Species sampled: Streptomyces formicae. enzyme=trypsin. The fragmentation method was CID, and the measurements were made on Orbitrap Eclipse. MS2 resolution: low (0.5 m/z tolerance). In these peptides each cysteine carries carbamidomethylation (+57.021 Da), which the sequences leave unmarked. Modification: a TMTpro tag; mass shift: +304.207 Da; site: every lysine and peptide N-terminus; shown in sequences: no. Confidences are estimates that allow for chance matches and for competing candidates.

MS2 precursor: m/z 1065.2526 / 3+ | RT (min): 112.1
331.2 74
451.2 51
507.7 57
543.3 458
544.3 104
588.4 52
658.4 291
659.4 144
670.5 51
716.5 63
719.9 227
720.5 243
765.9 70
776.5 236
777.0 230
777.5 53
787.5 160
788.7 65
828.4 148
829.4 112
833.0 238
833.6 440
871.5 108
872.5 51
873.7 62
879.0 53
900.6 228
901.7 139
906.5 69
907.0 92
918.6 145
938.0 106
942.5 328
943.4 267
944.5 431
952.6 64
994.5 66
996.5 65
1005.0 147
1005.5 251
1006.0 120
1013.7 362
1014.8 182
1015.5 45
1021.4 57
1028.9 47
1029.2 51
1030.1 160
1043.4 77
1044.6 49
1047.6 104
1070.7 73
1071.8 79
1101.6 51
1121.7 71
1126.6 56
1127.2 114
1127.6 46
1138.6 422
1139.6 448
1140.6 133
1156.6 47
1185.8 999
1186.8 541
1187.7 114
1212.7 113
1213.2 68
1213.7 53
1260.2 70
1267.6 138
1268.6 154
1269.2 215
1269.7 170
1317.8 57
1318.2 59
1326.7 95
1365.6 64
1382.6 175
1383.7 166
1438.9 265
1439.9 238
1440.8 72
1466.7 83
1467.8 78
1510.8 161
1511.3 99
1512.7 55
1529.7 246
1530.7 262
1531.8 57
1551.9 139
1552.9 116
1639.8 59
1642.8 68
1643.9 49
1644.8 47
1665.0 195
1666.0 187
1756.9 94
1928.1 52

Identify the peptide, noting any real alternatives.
{"LGIAGALLGDPGVLIFDEPVNGLDPDGVR": "99%"}

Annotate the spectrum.
331.2 y3 | 543.3 y5 | 658.4 y6 | 828.4 y8 | 942.5 y9 | 1138.6 y11 | 1267.6 y12 | 1382.6 y13 | 1529.7 y14 | 1642.8 y15 | 1005.5 y19++ | 588.4 b3 | 716.5 b5 | 787.5 b6 | 900.6 b7 | 1013.7 b8 | 1070.7 b9 | 1185.8 b10 | 1438.9 b13 | 719.9 b13++ | 1551.9 b14 | 776.5 b14++ | 1665.0 b15 | 833.0 b15++ | 907.0 b16++ | 1126.6 b20++ | 1212.7 b22++ | 1326.7 b24++ | 1510.8 b28++ | 1365.6 y13-NH3 | 1512.7 y14-NH3 | 1268.6 b23++ or y25++ | 544.3 y5 13C | 788.7 b6 13C | 901.7 b7 13C | 1014.8 b8 13C | 1186.8 b10 13C | 1383.7 y13 13C | 1439.9 b13 13C | 1530.7 y14 13C | 1552.9 b14 13C | 1643.9 y15 13C | 1666.0 b15 13C

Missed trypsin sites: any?
Zero.

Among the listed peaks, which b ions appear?
b3, b5, b6, b7, b8, b9, b10, b13, b14, b15, b16, b20, b22, b24 and b28.